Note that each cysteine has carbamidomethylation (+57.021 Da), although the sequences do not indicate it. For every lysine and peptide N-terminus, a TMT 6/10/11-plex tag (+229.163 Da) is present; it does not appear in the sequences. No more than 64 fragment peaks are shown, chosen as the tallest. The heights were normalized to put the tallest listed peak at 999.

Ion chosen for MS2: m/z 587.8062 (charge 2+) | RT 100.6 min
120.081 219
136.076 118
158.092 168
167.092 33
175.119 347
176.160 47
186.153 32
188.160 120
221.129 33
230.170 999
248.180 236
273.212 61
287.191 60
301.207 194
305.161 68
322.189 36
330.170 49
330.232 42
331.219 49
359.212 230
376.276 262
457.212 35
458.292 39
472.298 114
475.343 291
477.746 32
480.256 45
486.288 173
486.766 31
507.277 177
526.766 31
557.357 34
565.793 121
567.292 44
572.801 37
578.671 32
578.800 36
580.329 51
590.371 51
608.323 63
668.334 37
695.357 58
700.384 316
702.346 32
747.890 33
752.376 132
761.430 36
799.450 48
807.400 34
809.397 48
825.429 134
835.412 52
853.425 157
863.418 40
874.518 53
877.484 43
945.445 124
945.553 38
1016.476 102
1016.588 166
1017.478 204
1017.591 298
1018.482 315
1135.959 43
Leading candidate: GGYTSGTFR
Chance of being right: 99%
Modified residues: only the fixed ones; Molecular formula: C49[13C]4H80N13[15N]O16; Theoretical neutral mass: 1173.5981 Da; Precursor error: -0.2 ppm; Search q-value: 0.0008; Organism: Homo sapiens; Order taken from the database: G2-Y3
Ion assignments:
120.081,immonium F
136.076,immonium Y
158.092,y1-NH3
175.119,y1
230.170,whole tag
287.191,b1
305.161,y2-NH3
322.189,y2
480.256,y4
507.277,b3
567.292,y5
578.800,precursor-H2O 2+
580.329,a4
608.323,b4
668.334,y6
695.357,b5
752.376,b6
825.429,a7
835.412,b7-H2O
853.425,b7

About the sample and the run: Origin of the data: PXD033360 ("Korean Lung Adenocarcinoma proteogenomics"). In terms of species, the sample is from Homo sapiens. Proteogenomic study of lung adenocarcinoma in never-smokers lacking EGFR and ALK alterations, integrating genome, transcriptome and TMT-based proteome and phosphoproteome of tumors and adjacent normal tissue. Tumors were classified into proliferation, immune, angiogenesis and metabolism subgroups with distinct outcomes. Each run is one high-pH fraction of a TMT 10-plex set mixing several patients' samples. Sample conditions: material: lung tissue; clinical group: never-smoker lung adenocarcinoma without EGFR or ALK alteration; extract: tryptic peptides, high-pH reversed-phase fraction, global proteome; fraction: 14. The digestion used trypsin. Data were collected with HCD fragmentation on Q Exactive.